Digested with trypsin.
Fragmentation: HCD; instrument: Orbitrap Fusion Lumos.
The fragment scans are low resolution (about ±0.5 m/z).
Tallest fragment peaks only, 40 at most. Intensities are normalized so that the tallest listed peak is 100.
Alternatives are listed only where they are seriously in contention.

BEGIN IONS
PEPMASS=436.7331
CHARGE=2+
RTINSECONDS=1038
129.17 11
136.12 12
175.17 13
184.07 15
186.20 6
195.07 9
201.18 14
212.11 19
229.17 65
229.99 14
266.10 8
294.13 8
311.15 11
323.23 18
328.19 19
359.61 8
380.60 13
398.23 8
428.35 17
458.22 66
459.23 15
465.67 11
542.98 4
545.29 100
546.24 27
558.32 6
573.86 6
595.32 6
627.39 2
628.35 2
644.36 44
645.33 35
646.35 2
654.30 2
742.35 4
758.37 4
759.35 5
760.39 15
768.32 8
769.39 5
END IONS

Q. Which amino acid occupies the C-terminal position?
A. Arginine, written R.

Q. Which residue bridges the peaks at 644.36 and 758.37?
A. Subtraction gives 114.01, which matches the residue mass of asparagine (N) (114.04).

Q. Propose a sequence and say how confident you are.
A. {"NNVSPVSR": "almost certain"}

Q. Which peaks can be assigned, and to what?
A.
175.17	y1
201.18	a2
212.11	b2-NH3
229.17	b2
311.15	b3-NH3
328.19	b3
398.23	b4-NH3
458.22	y4
459.23	y4 isotope
545.29	y5
546.24	y5 isotope
627.39	y6-NH3
644.36	y6
758.37	y7

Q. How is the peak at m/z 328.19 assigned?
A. That's b3 at m/z 328.19, in other words the first 3 residues (NNV), charge 1+.

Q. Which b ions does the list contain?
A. b2 and b3.

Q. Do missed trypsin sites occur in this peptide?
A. No, none.